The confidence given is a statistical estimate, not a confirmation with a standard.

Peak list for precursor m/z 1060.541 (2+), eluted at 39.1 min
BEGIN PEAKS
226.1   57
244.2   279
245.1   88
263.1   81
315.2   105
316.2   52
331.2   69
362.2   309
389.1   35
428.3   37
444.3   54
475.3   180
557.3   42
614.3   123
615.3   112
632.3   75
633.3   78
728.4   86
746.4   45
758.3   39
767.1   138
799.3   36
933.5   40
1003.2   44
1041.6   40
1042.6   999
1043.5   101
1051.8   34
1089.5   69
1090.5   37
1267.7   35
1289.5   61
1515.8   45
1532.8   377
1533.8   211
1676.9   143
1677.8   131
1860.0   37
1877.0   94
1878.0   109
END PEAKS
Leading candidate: DFVLIPPDRVDYMDISPK (firm)
Mods: none; Monoisotopic mass: 2119.0660 Da; Intensity explained: 51%; Cleavages seen: 9 of 17; Observed mass: 2119.067 Da; Order taken from the database: P6-D11, Y12-D14, P17-K18
Fragment matches: 226.1 is y2-H2O, 244.2 is y2, 263.1 is b2, 331.2 is y3, 362.2 is b3, 444.3 is y4, 475.3 is b4, 767.1 is y13(2+), 1003.2 is y17(2+), 1267.7 is b11, 1515.8 is y13-NH3, 1532.8 is y13, 1533.8 is y13 13C, 1676.9 is b14, 1677.8 is b14 13C, 1860.0 is b16-NH3, 1877.0 is b16, 1878.0 is b16 13C

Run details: Conditions of this sample: organism: enrichment culture (Acetobacterium wieringae and Comamonas sp.); material: cells; medium: H2/bicarbonate minimal medium; treatment: no isoprene; time: 10 days. The protease used was trypsin. For these measurements the instrument was Orbitrap Fusion Lumos and fragmentation was done by HCD. Fragment m/z values are accurate only to about 0.5.